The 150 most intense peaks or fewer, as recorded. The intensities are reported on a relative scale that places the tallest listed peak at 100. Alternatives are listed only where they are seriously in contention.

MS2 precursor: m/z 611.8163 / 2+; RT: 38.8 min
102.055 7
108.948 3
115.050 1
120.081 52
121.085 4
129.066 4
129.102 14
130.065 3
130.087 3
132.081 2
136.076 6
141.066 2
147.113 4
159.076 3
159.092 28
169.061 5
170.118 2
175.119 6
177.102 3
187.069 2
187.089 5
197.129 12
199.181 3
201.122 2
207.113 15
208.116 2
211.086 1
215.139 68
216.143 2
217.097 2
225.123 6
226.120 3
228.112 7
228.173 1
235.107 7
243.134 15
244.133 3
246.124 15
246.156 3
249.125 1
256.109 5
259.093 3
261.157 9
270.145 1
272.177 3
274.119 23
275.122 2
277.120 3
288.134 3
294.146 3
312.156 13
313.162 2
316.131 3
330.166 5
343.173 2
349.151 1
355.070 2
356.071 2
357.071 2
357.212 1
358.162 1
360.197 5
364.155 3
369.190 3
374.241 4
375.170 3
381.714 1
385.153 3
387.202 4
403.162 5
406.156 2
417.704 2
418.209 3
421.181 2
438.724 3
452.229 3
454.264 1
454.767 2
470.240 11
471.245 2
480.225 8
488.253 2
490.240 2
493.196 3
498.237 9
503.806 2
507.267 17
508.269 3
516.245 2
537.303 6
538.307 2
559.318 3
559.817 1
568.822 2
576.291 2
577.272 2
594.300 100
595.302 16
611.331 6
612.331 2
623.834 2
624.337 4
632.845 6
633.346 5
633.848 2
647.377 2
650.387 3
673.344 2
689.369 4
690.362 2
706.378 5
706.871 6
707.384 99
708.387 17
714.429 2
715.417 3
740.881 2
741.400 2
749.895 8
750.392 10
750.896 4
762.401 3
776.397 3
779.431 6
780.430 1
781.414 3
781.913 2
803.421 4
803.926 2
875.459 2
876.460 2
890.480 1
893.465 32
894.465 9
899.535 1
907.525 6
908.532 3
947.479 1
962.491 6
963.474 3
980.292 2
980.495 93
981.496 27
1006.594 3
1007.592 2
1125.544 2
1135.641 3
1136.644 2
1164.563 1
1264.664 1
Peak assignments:
175.119: y1+
246.156: y2+
360.197: y3+
507.267: y4+
594.300: y5+
707.384: y6+
893.465: y7+
980.495: y8+
243.134: b2+
330.166: b3+
516.245: b4+
343.173: y3-NH3+
490.240: y4-NH3+
576.291: y5-H2O+
577.272: y5-NH3+
689.369: y6-H2O+
690.362: y6-NH3+
875.459: y7-H2O+
438.724: y7-NH3++
962.491: y8-H2O+
963.474: y8-NH3+
225.123: b2-H2O+
312.156: b3-H2O+
498.237: b4-H2O+
102.055: a1+
215.139: a2+
488.253: a4+
201.122: int(IS)
207.113: int(SF-CO)
217.097: int(SF-H2O)
235.107: int(SF)
246.124: int(SW-CO)
256.109: int(SW-H2O)
274.119: int(SW)
349.151: int(SFN)
369.190: int(ISW-H2O)
387.202: int(ISW)
120.081: F immonium
159.092: W immonium
121.085: F immonium M+1
208.116: int(SF-CO) M+1
216.143: a2+ M+1
275.122: int(SW) M+1
313.162: b3-H2O+ M+1
508.269: y4+ M+1
595.302: y5+ M+1
708.387: y6+ M+1
876.460: y7-H2O+ M+1
894.465: y7+ M+1
981.496: y8+ M+1
Best candidate: EISWLSFNAR (almost certain)
Modifications: none | Formula: C56H83N15O16 | Cleavages seen: 8 of 9 | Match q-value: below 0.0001 | Protein: Polyphosphate kinase (ppk, F0RIP0) | Location: 12-21 | Precursor neutral mass: 1221.618 Da | Residues the ladder does not order: E1-I2
Further peaks fit a co-eluting peptide: EGFSFEEVKELYLNK [z=3] - y1+ 147.113, b2+ 187.069, y2+ 261.157, y3+ 374.241, y4+ 537.303, y5+ 650.387, y6+ 779.431, y7+ 907.525, y8+ 1006.594, y9+ 1135.641

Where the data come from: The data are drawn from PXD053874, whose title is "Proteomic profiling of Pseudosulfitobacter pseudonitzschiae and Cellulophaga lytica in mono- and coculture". The study's record names Cellulophaga lytica and Pseudosulfitobacter pseudonitzschiae. Recorded for this sample: material: cells from agar colonies; medium: RMAR agar (1.2% agar). Proteolysis was carried out with trypsin. Spectra from Orbitrap Exploris 480, fragmentation method HCD.